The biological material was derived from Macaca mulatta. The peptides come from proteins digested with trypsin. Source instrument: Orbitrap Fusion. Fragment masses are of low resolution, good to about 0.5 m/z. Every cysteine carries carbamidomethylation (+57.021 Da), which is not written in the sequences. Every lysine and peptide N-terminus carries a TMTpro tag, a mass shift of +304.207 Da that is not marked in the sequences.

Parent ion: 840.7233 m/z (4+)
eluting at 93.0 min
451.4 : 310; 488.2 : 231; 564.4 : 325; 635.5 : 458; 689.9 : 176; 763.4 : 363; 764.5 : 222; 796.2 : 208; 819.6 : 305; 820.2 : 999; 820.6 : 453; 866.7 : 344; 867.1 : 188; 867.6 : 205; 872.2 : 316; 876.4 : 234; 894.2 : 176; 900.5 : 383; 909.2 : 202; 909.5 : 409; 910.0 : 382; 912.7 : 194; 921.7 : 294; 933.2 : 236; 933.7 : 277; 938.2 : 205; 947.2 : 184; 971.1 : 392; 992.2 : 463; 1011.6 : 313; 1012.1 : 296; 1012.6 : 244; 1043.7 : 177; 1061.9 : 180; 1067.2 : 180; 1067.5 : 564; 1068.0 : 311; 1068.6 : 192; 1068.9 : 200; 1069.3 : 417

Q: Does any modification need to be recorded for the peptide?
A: Nope.

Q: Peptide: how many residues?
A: 21 residues long.

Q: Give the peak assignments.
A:
y1	451.4
b6++	488.2
y2	564.4
y3	635.5
y4	763.4
y4 isotope	764.5
b5	876.4
y5	900.5
y18+++	910.0
b12++	992.2
y12++	1011.6

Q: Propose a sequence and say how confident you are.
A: TNLENVLSYPKDFACVHQALK
Chance of being right: 99%

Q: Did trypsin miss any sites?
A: Cleavage did not occur after K11; the total is 1.